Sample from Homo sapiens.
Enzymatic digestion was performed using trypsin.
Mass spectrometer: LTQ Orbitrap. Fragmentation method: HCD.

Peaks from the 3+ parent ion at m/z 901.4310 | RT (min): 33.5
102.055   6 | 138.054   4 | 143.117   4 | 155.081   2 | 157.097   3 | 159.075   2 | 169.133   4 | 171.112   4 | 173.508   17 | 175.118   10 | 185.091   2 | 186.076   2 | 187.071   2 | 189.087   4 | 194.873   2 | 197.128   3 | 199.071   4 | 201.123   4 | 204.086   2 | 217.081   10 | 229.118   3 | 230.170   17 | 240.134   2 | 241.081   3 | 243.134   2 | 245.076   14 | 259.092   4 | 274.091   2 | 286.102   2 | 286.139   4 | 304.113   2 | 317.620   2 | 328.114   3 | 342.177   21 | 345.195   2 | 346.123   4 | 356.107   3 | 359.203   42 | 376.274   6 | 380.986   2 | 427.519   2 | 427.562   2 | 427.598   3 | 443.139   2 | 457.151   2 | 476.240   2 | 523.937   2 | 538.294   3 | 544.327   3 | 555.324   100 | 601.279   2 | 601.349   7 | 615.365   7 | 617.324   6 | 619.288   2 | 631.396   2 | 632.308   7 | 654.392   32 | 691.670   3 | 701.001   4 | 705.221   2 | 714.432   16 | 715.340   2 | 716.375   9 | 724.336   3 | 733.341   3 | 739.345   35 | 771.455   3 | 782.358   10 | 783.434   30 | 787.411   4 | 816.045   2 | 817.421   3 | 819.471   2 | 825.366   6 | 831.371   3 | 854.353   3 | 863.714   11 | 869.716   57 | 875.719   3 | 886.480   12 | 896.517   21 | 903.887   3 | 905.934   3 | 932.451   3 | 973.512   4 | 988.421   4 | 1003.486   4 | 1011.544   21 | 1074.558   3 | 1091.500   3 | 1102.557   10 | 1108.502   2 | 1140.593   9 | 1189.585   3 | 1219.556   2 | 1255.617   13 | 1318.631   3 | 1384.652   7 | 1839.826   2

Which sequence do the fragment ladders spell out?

The precursor has m/z 901.4310 and charge 3+, which gives a neutral mass of 2701.271 Da.

Beginning at water plus a proton (19.018), read the y ions from the C-terminus:
y1 175.118: +156.100 = R
y3 359.203: +184.085 = a gap, perhaps P + S
y5 555.324: +196.121 = a gap, perhaps P + V
y6 654.392: +99.068 = V
y7 783.434: +129.042 = E
y8 896.517: +113.083 = L/I
y9 1011.544: +115.027 = D
y10 1140.593: +129.049 = E
y11 1255.617: +115.024 = D
y12 1384.652: +129.035 = E
From: last y ion; to: whole peptide (MH+); difference: 1317.63 = unidentified residues

Series: b; read from: N-terminus; start: a proton (1.007):
b2 171.112: +170.105 = a gap, perhaps A + V, or G + L/I
b3 286.139: +115.027 = D
b5 714.432: +428.293 = a gap, perhaps A + K(+229.16)
b6 771.455: +57.023 = G
b7 886.480: +115.025 = D
b8 973.512: +87.032 = S
b9 1102.557: +129.045 = E
b10 1189.585: +87.028 = S
b11 1318.631: +129.046 = E

What the steps support is [170.105 Da]D[428.293 Da]GDSESEEDEDLEV[196.121 Da][184.085 Da]R; they leave the rest open. Each L may be isoleucine.

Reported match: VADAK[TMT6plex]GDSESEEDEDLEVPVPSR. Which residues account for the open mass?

VA weighs 170.106, for the gap of 170.105.
AK[TMT6plex] weighs 428.295, for the gap of 428.293.
PV weighs 196.121, for the gap of 196.121.
PS weighs 184.085, for the gap of 184.085.
Calculated mass 2701.277 Da; observed 2701.271 Da.

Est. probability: 99%
Identified fragments: E immonium 102.055, a(2) 143.117, int. PS-CO 157.097, int. AD-CO 159.075, int. VP-CO 169.133, b(2) 171.112, y(1) 175.118, int. PS 185.091, int. AD 187.071, int. SE-CO 189.087, int. VP 197.128, int. SE-H2O 199.071, int. DL-CO 201.123, int. SE 217.081, int. DL 229.118, intact tag 230.170, int. EE-H2O 241.081, int. LE 243.134, int. ED 245.076, int. EE 259.092, int. SES-H2O 286.102, b(3) 286.139, int. SES 304.113, int. ESE-H2O 328.114, y(3)-NH3 342.177, int. ESE 346.123, y(3) 359.203, y(5)-NH3 538.294, int. DAK[TMT6plex] 544.327, y(5) 555.324, int. DAK[TMT6plex]G 601.349, int. ADAK[TMT6plex] 615.365, y(6) 654.392, b(5) 714.432, b(12)-H2O++ 715.340, b(12)++ 724.336, b(6) 771.455, y(7) 783.434, b(7) 886.480, y(8) 896.517, b(15)++ 903.887, b(8) 973.512, y(9) 1011.544, a(9) 1074.558, b(9) 1102.557, y(10) 1140.593, b(10) 1189.585, y(11) 1255.617, b(11) 1318.631, y(12) 1384.652